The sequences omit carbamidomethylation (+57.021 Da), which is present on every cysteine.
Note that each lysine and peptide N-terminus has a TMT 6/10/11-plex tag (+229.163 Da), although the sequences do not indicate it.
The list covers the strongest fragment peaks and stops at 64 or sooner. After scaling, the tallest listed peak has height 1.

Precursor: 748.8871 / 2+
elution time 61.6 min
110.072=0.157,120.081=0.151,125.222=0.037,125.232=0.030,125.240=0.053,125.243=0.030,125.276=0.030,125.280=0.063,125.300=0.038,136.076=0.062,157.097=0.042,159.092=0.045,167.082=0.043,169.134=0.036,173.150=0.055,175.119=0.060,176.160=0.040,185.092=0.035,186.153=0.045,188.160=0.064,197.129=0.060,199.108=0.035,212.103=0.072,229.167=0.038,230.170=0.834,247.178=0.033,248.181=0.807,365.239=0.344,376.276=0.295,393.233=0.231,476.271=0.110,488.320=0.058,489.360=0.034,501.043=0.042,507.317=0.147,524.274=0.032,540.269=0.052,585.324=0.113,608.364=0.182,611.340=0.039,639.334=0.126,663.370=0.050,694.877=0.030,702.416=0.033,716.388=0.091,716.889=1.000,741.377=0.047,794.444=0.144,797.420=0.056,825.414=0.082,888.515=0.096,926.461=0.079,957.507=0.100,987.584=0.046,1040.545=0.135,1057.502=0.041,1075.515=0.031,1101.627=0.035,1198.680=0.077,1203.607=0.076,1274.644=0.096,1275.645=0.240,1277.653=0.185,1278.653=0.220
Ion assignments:
* 376.28 = y1 +K
* 507.32 = y2 +M
* 608.36 = y3 +T
* 794.44 = y4 +W
* 957.51 = y5 +Y
* 393.23 = b1 +Y
* 540.27 = b2 +M(ox)
* 1040.55 = y6-CH4SO
* 476.27 = b2-CH4SO
* 639.33 = b3-CH4SO
* 825.41 = b4-CH4SO
* 926.46 = b5-CH4SO
* 1057.50 = b6-CH4SO
* 365.24 = a1
* 716.89 = precursor-CH4SO^2+
* 136.08 = imm. Y
* 159.09 = imm. W
* 230.17 = cleaved tag
Peptide matches:
1. YM(ox)YWTMK [99%]
Molecular formula: C65[13C]8H107N11[15N]2O16S2 | Precursor error: -0.9 ppm | Bonds covered: 6 of 6 | Protein match: Fumarylacetoacetase (FAH, A0A8C5C3F8) | Position in protein: 349-355 | Neutral mass: 1495.760 Da | Residues whose order the peaks leave open: none

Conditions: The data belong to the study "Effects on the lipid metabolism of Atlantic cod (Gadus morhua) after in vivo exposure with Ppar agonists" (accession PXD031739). In terms of species, the sample is from Gadus morhua. Recorded for this sample: material: liver. Proteins were subjected to digestion with trypsin. Tandem mass spectra were obtained on Q Exactive by means of HCD fragmentation.